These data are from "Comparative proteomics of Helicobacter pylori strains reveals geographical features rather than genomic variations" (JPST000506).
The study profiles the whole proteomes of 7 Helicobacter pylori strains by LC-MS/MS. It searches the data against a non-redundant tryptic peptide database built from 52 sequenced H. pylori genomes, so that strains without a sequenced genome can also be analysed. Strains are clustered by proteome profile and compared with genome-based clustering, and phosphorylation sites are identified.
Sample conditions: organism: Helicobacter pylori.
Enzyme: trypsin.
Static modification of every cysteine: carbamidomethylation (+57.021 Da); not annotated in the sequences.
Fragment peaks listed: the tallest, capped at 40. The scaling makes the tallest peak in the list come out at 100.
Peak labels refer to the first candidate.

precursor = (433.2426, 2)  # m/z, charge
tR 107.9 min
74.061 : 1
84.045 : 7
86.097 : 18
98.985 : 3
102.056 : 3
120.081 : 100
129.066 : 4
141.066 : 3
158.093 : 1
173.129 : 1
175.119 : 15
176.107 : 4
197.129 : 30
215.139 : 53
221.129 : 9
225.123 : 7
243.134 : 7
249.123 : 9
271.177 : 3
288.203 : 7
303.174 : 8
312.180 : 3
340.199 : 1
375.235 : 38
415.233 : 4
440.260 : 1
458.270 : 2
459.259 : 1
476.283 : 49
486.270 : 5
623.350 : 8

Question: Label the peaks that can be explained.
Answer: 175.12 -> y1, 288.20 -> y2, 375.24 -> y3, 476.28 -> y4, 623.35 -> y5, 312.18 -> y5 2+, 243.13 -> b2, 158.09 -> y1-NH3, 271.18 -> y2-NH3, 458.27 -> y4-H2O, 459.26 -> y4-NH3, 303.17 -> y5-H2O 2+, 225.12 -> b2-H2O, 102.06 -> a1, 215.14 -> a2, 221.13 -> int FT-CO, 249.12 -> int FT, 74.06 -> imm(T), 84.05 -> imm(E-H2O), 86.10 -> imm(L/I), 120.08 -> imm(F)

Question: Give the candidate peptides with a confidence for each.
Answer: ELFTSLR
Certainty: 99%
Alternatives: none close

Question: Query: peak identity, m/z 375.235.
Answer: m/z 375.235 = y3; the last 3 residues (SLR), charge 1+.

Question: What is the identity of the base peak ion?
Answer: The signal at m/z 120.081 is annotated imm(F): the immonium ion of phenylalanine.

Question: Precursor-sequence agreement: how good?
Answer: theoretical_mz=433.2425; error=+0.1 ppm.

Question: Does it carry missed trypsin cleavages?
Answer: The peptide contains none.